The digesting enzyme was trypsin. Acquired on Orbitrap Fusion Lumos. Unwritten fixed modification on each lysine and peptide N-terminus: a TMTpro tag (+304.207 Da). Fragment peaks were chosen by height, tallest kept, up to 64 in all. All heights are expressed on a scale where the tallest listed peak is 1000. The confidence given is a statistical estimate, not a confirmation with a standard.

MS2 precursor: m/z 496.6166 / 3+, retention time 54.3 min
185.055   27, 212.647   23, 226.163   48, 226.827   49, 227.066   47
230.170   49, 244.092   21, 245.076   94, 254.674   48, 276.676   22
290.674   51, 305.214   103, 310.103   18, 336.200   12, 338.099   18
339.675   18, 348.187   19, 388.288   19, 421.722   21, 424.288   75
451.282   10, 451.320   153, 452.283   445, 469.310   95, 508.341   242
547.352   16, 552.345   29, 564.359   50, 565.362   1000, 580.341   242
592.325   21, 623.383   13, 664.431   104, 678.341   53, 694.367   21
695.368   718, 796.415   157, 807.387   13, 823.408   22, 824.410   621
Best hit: FQDEVGGK
Estimated confidence: 0.99
Monoisotopic mass: 1486.8277 Da | Mass error: +0.2 ppm | Backbone bonds with an ion: 7 of 7 | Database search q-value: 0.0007 | Stretches of unproven order: none
Fragment annotation: 451.32 -> y_1 +K, 226.16 -> y_1++, 508.34 -> y_2 +G, 254.67 -> y_2++, 565.36 -> y_3 +G, 664.43 -> y_4 +V, 452.28 -> b_1 +F, 580.34 -> b_2 +Q, 695.37 -> b_3 +D, 824.41 -> b_4 +E, 547.35 -> y_3-H2O, 678.34 -> b_3-NH3, 807.39 -> b_4-NH3, 424.29 -> a_1, 552.35 -> a_2, 796.42 -> a_4, 227.07 -> internal-DE-H2O, 244.09 -> internal-QD, 245.08 -> internal-DE, 305.21 -> intact tag